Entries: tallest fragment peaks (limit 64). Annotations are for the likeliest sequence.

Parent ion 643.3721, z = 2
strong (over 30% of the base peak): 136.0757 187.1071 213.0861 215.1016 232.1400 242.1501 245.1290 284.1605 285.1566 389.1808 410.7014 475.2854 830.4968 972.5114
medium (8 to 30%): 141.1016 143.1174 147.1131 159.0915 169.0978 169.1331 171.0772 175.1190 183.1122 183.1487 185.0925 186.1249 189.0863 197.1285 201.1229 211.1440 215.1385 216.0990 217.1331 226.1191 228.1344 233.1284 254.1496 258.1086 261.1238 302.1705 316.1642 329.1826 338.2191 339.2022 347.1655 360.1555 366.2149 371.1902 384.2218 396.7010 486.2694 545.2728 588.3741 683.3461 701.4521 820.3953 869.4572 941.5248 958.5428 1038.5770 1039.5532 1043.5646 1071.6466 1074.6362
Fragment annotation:
y1 +K	147.1131
y4 +SQI	475.2854
y5 +I	588.3741
y6 +L	701.4521
y7 +E	830.4968
y8 +Q	958.5428
y9 +L	1071.6466
b2 +DV	215.1016
y8-17	941.5248
a2	187.1071
int(ISQ)	329.1826
int(LQE)	371.1902
Candidate: DVLQELISQIK (firm, 99%)
Mods: none | Calculated mass: 1284.7289 Da | Explained intensity: 27% | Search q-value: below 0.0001 | Source protein: Acetolactate synthase (ilvI, Q1LPX9) | Species: Cupriavidus metallidurans | Neutral mass: 1284.730 Da | Order taken from the database: D1-V2, S8-I10

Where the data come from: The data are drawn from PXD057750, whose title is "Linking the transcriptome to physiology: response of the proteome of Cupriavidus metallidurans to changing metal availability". The sample was taken from Cupriavidus metallidurans CH34. Sample conditions: medium: Tris-buffered mineral salt medium with sodium gluconate. The digest was prepared with trypsin. Mass spectrometer Orbitrap Exploris 480, fragmentation HCD.